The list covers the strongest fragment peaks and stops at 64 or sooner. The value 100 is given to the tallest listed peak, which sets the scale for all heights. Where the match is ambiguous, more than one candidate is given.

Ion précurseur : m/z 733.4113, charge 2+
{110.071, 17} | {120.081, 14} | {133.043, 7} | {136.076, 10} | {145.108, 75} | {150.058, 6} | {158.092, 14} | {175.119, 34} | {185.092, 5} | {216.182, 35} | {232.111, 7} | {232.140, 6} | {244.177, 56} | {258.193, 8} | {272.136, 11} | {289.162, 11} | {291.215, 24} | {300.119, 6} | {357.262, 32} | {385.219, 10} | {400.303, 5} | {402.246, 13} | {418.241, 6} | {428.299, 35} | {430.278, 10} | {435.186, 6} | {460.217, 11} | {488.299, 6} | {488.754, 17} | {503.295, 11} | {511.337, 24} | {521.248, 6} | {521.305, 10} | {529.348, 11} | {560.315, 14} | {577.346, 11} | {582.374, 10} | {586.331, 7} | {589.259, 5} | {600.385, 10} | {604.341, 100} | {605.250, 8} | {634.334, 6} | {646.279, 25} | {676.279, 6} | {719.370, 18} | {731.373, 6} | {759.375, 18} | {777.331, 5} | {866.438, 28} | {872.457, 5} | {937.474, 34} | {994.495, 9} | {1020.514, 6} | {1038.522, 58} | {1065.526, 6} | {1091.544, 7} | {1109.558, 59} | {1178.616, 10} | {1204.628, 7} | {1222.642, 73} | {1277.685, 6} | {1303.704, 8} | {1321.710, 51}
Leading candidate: [+144.1021]-VLATAFDTTLGGR
Confidence in the match: high
Lower-ranked matches: n/a
Modified residues: an iTRAQ 4-plex tag on the N-terminus; Formula: C62[13C]3H108N17[15N]O20; Calculated monoisotopic mass: 1464.8058 Da; Mass error: +1.5 ppm; Intensity explained: 70%; Taxon: Mus musculus
Labelled peaks:
{110.071, 17} (?) | {120.081, 14} (F immonium) | {133.043, 7} (?) | {136.076, 10} (?) | {145.108, 75} (cleaved tag) | {150.058, 6} (?) | {158.092, 14} (y1-NH3) | {175.119, 34} (y1) | {185.092, 5} (?) | {216.182, 35} (a1) | {232.111, 7} (?) | {232.140, 6} (y2) | {244.177, 56} (b1) | {258.193, 8} (?) | {272.136, 11} (y3-NH3) | {289.162, 11} (y3) | {291.215, 24} (?) | {300.119, 6} (?) | {357.262, 32} (b2) | {385.219, 10} (y4-NH3) | {400.303, 5} (a3) | {402.246, 13} (y4) | {418.241, 6} (?) | {428.299, 35} (b3) | {430.278, 10} (?) | {435.186, 6} (int(TAFD)) | {460.217, 11} (?) | {488.299, 6} (?) | {488.754, 17} (?) | {503.295, 11} (y5) | {511.337, 24} (b4-H2O) | {521.248, 6} (?) | {521.305, 10} (?) | {529.348, 11} (b4) | {560.315, 14} (?) | {577.346, 11} (?) | {582.374, 10} (b5-H2O) | {586.331, 7} (y6-H2O) | {589.259, 5} (?) | {600.385, 10} (b5) | {604.341, 100} (y6) | {605.250, 8} (?) | {634.334, 6} (?) | {646.279, 25} (?) | {676.279, 6} (?) | {719.370, 18} (y7) | {731.373, 6} (?) | {759.375, 18} (?) | {777.331, 5} (?) | {866.438, 28} (y8) | {872.457, 5} (?) | {937.474, 34} (y9) | {994.495, 9} (?) | {1020.514, 6} (y10-H2O) | {1038.522, 58} (y10) | {1065.526, 6} (?) | {1091.544, 7} (y11-H2O) | {1109.558, 59} (y11) | {1178.616, 10} (?) | {1204.628, 7} (y12-H2O) | {1222.642, 73} (y12) | {1277.685, 6} (?) | {1303.704, 8} (?) | {1321.710, 51} (?)

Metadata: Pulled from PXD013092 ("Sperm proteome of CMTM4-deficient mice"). The material is from Mus musculus. The peptides result from digestion with trypsin. Analysis was carried out on Q Exactive.